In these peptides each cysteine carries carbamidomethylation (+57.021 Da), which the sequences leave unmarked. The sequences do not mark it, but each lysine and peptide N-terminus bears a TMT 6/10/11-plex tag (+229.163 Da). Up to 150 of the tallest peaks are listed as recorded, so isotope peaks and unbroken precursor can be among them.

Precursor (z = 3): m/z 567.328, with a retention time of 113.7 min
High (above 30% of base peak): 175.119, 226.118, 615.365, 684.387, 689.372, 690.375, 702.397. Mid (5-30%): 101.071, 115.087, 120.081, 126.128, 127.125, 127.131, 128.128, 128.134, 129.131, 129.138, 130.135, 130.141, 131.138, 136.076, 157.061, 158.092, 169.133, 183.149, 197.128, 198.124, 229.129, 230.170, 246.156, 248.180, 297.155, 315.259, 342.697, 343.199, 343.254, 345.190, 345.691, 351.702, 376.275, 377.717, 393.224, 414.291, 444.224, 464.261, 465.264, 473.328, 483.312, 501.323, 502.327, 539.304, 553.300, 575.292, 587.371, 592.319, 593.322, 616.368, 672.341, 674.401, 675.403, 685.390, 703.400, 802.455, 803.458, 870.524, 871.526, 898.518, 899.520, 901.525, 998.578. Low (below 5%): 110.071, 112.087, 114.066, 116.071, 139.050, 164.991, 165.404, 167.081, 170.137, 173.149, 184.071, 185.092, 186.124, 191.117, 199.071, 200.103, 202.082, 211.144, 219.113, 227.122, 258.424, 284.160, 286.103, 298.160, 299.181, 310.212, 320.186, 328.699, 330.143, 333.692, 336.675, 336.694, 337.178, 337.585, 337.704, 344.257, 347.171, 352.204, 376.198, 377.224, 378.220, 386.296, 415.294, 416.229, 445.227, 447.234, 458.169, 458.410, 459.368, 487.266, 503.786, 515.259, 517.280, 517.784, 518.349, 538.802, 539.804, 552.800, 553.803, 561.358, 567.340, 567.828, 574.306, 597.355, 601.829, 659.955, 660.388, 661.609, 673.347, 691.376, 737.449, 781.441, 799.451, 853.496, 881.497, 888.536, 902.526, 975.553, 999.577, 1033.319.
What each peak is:
- y1 +R, 175.119
- y2 +A, 246.156
- y3 +F, 393.224
- y4 +A, 464.261
- y5 +Q, 592.319
- y6 +P, 689.372
- y6^2+, 345.190
- y7 +L, 802.455
- y8 +V, 901.525
- y9 +P, 998.578
- b1 +L, 343.254
- b2 +A, 414.291
- b3 +S, 501.323
- b4 +N, 615.365
- b5 +S, 702.397
- b6 +P, 799.451
- b7 +V, 898.518
- y1-NH3, 158.092
- y2-NH3, 229.129
- y3-NH3, 376.198
- y4-NH3, 447.234
- y5-NH3, 575.292
- y6-NH3, 672.341
- y6-NH3^2+, 336.675
- b3-H2O, 483.312
- b4-H2O, 597.355
- b5-H2O, 684.387
- b6-H2O, 781.441
- b7-NH3, 881.497
- a1, 315.259
- a2, 386.296
- a3, 473.328
- a4, 587.371
- a5, 674.401
- a7, 870.524
- int(SP-H2O), 167.081
- int(PV-CO), 169.133
- int(LP-CO), 183.149
- int(SN-H2O), 184.071
- int(SP), 185.092
- int(AF-CO), 191.117
- int(PV), 197.128
- int(PQ-CO), 198.124
- int(QA), 200.103
- int(SN), 202.082
- int(LP), 211.144
- int(AF), 219.113
- int(PQ), 226.118
- int(SPV), 284.160
- int(PQA), 297.155
- int(PVL), 310.212
- int(QAF), 347.171
- int(PQAF), 444.224
- int(PQAFA), 515.259
- immonium Q, 101.071
- immonium R-NH3, 112.087
- immonium F, 120.081
- intact tag, 230.170
- reporter, 126.128
- reporter, 127.125
- reporter, 127.131
- reporter, 128.128
- reporter, 128.134
- reporter, 129.131
- reporter, 129.138
- reporter, 130.135
- reporter, 130.141
- reporter, 131.138
- int(PV-CO) M+1, 170.137
- int(PQ) M+1, 227.122
- int(PQA) M+1, 298.160
- y6-NH3^2+ M+1, 337.178
- b1 M+1, 344.257
- y6^2+ M+1, 345.691
- b2 M+1, 415.294
- int(PQAF) M+1, 445.227
- y4 M+1, 465.264
- b3 M+1, 502.327
- y5 M+1, 593.322
- b4 M+1, 616.368
- y6-NH3 M+1, 673.347
- a5 M+1, 675.403
- b5-H2O M+1, 685.390
- y6 M+1, 690.375
- y6 M+2, 691.376
- b5 M+1, 703.400
- y7 M+1, 803.458
- a7 M+1, 871.526
- b7 M+1, 899.520
- y8 M+1, 902.526
- y9 M+1, 999.577
Best hit: LASNSPVLPQAFAR [almost certain]
Formula: C74[13C]4H127N20[15N]O21
Monoisotopic mass: 1698.9620 Da
Organism: Mus musculus
Measured neutral mass: 1698.962 Da
Residues whose order the peaks leave open: none

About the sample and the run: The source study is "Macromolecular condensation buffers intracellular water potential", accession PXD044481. The sample was prepared from Mus musculus. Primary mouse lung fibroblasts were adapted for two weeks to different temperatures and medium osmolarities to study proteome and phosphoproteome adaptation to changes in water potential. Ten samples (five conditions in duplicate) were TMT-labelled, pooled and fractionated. Conditions of this sample: material: primary lung fibroblasts; tmt channels: control, hypoosmotic, hyperosmotic, low temperature, high temperature (duplicates) mixed in one run. Protein cleavage by trypsin. Recorded with HCD fragmentation (instrument: Q Exactive).